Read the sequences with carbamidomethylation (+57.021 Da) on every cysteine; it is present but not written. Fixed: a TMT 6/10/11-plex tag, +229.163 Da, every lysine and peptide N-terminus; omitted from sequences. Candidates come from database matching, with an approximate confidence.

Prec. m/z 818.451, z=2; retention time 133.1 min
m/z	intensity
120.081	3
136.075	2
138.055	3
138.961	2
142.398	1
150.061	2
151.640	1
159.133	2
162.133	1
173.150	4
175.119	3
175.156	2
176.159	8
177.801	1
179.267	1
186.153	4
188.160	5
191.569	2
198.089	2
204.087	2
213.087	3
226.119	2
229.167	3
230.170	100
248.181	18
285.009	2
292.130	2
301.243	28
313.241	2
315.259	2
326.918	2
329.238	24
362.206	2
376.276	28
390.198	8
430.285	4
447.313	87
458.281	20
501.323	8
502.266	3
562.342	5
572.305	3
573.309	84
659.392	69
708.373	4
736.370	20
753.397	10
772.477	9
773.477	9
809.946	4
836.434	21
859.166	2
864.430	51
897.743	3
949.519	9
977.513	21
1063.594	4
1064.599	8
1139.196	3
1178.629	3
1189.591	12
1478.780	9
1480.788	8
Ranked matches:
1. VEDYQLPDAK | 0.99
Modifications: only the fixed ones
Monoisotopic mass: 1634.8921 Da
Bond coverage: 9 of 9
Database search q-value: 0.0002
Source protein: Protein mono-ADP-ribosyltransferase PARP4 (PARP4, Q9UKK3)
Protein positions: 595-604
Protein's organism: Homo sapiens
Observed mass: 1634.887 Da
Fragment ions:
136.075  immonium Y
213.087  int. PD
230.170  cleaved tag
292.130  int. YQ
301.243  a1
329.238  b1
376.276  y1
430.285  a2
447.313  y2
458.281  b2
502.266  int. YQLP
562.342  y3
573.309  b3
659.392  y4
708.373  a4
736.370  b4
772.477  y5
809.946  precursor-NH3²⁺
836.434  a5
864.430  b5
949.519  a6
977.513  b6
1063.594  y7
1178.629  y8
1189.591  b8

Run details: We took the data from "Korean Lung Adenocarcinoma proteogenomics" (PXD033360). Sample species: Homo sapiens. Experimental condition: material: lung tissue; clinical group: never-smoker lung adenocarcinoma without EGFR or ALK alteration; extract: tryptic peptides, high-pH reversed-phase fraction, global proteome; fraction: 4. The proteins underwent trypsin digestion. Fragmentation was carried out by HCD, with Q Exactive as the instrument.